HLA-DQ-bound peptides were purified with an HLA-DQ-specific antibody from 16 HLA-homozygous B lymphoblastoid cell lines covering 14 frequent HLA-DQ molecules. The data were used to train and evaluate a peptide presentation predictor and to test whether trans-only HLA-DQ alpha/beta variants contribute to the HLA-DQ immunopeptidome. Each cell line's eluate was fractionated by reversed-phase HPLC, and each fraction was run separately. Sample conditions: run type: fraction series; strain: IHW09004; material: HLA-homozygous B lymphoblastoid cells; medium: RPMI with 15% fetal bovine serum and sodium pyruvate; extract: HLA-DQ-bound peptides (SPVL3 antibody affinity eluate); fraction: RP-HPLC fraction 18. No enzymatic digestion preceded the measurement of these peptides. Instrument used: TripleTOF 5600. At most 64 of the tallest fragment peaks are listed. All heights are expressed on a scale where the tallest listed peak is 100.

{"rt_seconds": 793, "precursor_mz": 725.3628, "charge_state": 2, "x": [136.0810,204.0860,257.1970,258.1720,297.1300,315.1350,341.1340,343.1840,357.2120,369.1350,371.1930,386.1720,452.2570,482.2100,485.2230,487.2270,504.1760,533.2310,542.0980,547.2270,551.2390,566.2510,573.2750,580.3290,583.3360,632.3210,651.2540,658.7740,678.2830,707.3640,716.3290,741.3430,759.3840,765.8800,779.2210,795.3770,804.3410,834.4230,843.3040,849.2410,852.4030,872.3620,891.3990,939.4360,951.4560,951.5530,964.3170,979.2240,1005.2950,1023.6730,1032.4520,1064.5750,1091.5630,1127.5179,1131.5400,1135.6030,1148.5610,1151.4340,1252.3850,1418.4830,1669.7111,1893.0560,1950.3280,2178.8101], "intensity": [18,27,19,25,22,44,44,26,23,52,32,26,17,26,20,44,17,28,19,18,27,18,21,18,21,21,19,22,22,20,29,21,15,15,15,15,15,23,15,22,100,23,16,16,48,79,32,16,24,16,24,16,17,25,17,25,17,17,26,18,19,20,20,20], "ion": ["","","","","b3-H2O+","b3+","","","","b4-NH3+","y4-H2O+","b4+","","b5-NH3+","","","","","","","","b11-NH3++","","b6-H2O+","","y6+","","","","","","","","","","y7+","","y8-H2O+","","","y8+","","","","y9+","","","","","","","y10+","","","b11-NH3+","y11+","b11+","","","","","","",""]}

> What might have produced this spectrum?
1. QDAAIVGYKDSPSV | 99%

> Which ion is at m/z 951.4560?
The peak at m/z 951.4560 comes from y9+, that is, the last 9 residues (VGYKDSPSV), charge 1+.

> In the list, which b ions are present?
b3, b4 and b11.

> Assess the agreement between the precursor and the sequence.
The m/z calculates to 725.3646, so the error is -2.5 ppm.

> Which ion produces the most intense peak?
For m/z 852.4030, the assignment is y8+: the last 8 residues (GYKDSPSV), charge 1+.